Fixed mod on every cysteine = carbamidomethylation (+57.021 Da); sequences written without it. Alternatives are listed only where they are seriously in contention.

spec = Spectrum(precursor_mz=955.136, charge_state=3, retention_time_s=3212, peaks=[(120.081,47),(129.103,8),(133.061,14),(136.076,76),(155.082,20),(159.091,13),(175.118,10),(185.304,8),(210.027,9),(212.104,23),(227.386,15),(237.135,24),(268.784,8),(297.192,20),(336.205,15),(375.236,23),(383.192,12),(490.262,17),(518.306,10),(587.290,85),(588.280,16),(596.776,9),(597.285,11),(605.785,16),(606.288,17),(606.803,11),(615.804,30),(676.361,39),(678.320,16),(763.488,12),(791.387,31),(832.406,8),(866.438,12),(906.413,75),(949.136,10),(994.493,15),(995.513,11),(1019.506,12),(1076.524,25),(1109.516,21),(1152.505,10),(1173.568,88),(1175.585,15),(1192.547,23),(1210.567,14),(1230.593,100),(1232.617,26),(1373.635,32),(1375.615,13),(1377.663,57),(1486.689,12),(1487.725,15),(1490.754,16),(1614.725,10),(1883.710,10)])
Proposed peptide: VHVSISNEGADTYLFGPGIDDSVDLSR
Assignment confidence: 90%
Chemical formula: C124H191N33O45
Monoisotopic mass: 2862.3672 Da
Intensity explained: 81%
Bonds covered: 18 of 26
Protein: Inhibitor of g-type lysozyme (pliG, P76002)
Protein's organism: Escherichia coli
Residues whose order the peaks leave open: V1-H2, S4-E8, G9-A10, S22-V23, L25-S26
Fragment annotation:
y12+: 1230.593
y11+: 1173.568
y11++: 587.290
immonium Y: 136.076
y8+: 906.413
y13+: 1377.663
immonium F: 120.081
y6+: 676.361
b13+: 1373.635
y7+: 791.387
y12++: 615.804
y10+: 1076.524
b2+: 237.135
b12-H2O+: 1192.547
y3+: 375.236
internal-GPG: 212.104
b11+: 1109.516
internal-GP: 155.082
b12++ 13C: 606.288
y4+: 490.262
b12++: 605.785
y14+: 1490.754
b13-H2O++: 678.320
b10+: 994.493
b3+: 336.205
b12+: 1210.567
b8+: 866.438
internal-PGID: 383.192
y9+: 1019.506
b14+: 1486.689
b12-NH3++: 597.285
y12-H2O++: 606.803
precursor-H2O+++: 949.136
b5-H2O+: 518.306
y1+: 175.118
b12-H2O++: 596.776

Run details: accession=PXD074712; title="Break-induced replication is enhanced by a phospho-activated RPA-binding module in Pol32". The study covers Escherichia coli and Saccharomyces cerevisiae. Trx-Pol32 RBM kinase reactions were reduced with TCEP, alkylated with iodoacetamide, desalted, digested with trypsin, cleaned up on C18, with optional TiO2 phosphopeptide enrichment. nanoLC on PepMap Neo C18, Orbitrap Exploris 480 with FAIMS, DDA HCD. The sample: material: recombinant Trx-Pol32 RBM (aa 248-264) fusion protein expressed in E. coli; treatment: in vitro kinase reaction with TAP-tagged Cdc7. Digestion enzyme: trypsin. These are HCD spectra acquired on Orbitrap Exploris 480.